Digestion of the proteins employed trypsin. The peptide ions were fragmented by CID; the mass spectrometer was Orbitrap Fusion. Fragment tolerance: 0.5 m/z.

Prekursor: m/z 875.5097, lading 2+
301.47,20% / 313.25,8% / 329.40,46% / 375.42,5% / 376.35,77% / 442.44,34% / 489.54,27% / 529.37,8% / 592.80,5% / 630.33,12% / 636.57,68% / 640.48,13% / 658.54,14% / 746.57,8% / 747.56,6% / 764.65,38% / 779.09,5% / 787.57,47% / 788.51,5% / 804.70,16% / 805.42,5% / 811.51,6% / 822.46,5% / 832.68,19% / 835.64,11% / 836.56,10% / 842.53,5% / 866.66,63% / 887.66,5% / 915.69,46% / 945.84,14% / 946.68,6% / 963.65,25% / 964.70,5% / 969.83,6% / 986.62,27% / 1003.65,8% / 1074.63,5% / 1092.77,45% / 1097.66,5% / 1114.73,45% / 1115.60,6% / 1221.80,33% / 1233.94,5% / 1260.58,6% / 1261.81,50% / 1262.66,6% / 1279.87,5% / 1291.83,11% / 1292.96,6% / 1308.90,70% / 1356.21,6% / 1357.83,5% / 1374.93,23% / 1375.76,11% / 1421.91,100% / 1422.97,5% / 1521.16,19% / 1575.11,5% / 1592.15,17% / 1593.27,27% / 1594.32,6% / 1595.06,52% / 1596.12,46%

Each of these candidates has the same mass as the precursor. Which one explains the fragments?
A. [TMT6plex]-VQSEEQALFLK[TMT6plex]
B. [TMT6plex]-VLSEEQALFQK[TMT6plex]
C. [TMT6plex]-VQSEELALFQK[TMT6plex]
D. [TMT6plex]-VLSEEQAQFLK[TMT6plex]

Chosen: D ([TMT6plex]-VLSEEQAQFLK[TMT6plex]). Per candidate, the matched b and y ions number 8 for A, 16 for B, 8 for C and 20 for D.

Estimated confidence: almost certain, 99%
Ions assigned: 301.47 -> a(1) | 329.40 -> b(1) | 376.35 -> y(1) | 442.44 -> b(2) | 489.54 -> y(2) | 529.37 -> b(3) | 636.57 -> y(3) | 640.48 -> b(4)-H2O | 658.54 -> b(4) | 746.57 -> y(4)-H2O | 764.65 -> y(4) | 787.57 -> b(5) | 788.51 -> b(5) isotope | 835.64 -> y(5) | 866.66 -> precursor-H2O++ | 887.66 -> a(6) | 915.69 -> b(6) | 963.65 -> y(6) | 964.70 -> y(6) isotope | 986.62 -> b(7) | 1074.63 -> y(7)-H2O | 1092.77 -> y(7) | 1097.66 -> b(8)-NH3 | 1114.73 -> b(8) | 1115.60 -> b(8) isotope | 1221.80 -> y(8) | 1261.81 -> b(9) | 1262.66 -> b(9) isotope | 1291.83 -> y(9)-NH3 | 1292.96 -> y(9)-NH3 isotope | 1308.90 -> y(9) | 1357.83 -> b(10)-NH3 | 1374.93 -> b(10) | 1375.76 -> b(10) isotope | 1421.91 -> y(10) | 1422.97 -> y(10) isotope